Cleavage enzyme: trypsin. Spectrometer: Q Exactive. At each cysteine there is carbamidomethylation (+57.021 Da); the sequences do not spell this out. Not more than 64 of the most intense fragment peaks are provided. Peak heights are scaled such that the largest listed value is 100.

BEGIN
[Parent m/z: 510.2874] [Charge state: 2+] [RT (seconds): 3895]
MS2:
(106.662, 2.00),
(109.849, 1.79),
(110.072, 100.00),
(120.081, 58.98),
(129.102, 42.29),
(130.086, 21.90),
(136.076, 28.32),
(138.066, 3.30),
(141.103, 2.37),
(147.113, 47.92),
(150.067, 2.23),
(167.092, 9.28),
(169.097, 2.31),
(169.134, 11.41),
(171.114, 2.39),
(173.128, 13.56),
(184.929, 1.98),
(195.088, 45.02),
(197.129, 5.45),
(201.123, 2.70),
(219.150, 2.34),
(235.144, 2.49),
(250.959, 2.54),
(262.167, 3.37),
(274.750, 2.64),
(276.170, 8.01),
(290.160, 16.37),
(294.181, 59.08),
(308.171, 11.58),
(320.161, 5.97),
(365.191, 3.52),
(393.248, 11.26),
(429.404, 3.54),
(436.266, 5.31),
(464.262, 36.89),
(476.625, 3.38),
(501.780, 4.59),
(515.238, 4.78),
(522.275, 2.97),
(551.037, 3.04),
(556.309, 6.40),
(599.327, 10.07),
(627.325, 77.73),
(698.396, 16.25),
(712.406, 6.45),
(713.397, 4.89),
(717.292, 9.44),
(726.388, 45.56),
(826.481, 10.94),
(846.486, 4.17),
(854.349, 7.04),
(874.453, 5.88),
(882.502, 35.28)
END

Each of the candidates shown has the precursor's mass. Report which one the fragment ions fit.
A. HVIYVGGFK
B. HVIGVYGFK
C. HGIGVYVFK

Result: C, HGIGVYVFK. The b and y ions that match come to 4 for A, 4 for B and 12 for C.

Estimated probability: 0.99
Annotated peaks: 110.072 is imm. H; 120.081 is imm. F; 129.102 is y1-H2O; 130.086 is y1-NH3; 136.076 is imm. Y; 147.113 is y1; 167.092 is a2; 171.114 is GI internal; 195.088 is b2; 276.170 is y2-H2O; 290.160 is b3-H2O; 294.181 is y2; 308.171 is b3; 320.161 is GVY internal; 365.191 is b4; 393.248 is y3; 436.266 is a5; 464.262 is b5; 501.780 is precursor-NH3 2+; 556.309 is y4; 599.327 is a6; 627.325 is b6; 698.396 is a7; 712.406 is y6; 726.388 is b7; 882.502 is y8